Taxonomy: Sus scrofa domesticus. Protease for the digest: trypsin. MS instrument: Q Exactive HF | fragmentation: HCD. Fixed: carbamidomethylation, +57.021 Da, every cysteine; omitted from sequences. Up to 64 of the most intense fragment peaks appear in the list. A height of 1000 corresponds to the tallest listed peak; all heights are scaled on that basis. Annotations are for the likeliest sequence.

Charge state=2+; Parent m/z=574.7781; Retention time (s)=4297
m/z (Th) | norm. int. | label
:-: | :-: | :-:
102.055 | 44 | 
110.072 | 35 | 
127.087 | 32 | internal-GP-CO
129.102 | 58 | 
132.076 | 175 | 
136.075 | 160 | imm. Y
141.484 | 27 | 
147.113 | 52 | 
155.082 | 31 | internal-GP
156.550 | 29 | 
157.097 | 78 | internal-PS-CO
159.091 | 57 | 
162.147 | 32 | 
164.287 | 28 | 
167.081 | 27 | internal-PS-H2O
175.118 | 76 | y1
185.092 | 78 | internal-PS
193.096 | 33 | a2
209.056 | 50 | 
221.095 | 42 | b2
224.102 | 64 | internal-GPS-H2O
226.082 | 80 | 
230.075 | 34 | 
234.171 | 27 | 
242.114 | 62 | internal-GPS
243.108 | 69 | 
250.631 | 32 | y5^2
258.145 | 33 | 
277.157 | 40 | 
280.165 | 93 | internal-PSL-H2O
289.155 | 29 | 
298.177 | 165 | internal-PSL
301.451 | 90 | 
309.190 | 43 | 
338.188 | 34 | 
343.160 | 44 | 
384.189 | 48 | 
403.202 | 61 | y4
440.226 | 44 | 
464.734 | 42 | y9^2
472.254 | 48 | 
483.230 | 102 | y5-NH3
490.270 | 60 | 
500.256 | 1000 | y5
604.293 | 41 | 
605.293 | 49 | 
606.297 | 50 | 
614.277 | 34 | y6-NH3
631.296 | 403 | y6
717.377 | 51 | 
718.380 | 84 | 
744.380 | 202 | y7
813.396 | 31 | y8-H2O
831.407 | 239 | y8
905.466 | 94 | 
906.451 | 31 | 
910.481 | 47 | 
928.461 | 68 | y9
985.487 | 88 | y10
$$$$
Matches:
1. YGPSLMPGGNR - 99%
Mods: none; Elemental formula: C49H77N15O15S; Calculated mass: 1147.5444 Da; Mass error: -2.4 ppm; Intensity explained: 65%; Bonds covered: 8 of 10; Observed mass: 1147.542 Da